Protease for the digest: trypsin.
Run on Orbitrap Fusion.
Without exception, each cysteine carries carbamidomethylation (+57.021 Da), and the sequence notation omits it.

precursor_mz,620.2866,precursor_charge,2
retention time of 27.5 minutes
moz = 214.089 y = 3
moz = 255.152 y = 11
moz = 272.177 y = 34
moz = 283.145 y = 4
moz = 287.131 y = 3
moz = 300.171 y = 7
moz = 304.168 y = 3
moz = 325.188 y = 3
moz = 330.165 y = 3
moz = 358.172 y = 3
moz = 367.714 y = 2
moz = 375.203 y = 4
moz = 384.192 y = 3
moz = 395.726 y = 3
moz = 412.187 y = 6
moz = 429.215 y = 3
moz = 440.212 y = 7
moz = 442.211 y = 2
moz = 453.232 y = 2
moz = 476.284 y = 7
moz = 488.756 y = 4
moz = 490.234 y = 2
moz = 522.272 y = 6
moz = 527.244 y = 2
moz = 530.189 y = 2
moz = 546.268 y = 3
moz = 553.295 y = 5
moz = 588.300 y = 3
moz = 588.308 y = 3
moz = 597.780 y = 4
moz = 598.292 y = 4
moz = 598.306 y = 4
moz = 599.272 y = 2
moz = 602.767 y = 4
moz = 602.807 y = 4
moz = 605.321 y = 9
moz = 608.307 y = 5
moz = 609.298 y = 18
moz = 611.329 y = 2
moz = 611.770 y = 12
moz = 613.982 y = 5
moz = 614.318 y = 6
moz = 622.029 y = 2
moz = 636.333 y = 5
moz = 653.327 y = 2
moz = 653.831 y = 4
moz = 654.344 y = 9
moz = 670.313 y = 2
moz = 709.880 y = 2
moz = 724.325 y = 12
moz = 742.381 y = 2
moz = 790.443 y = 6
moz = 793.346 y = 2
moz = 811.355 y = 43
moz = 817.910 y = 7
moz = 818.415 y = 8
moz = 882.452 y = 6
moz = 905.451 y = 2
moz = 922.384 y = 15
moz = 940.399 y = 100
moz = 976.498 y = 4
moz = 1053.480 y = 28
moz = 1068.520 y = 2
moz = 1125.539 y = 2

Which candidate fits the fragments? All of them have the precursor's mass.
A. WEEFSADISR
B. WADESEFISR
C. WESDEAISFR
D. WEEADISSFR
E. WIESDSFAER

Answer: E

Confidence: very strong, 99%
Assigned peaks: 272.177 is a2, 287.131 is y2-NH3, 300.171 is b2, 330.165 is int. IES, 358.172 is y3-NH3, 375.203 is y3, 429.215 is b3, 522.272 is y4, 527.244 is y9^2, 609.298 is y5, 611.770 is precursor-NH3^2, 724.325 is y6, 793.346 is y7-H2O, 811.355 is y7, 922.384 is y8-H2O, 940.399 is y8, 1053.480 is y9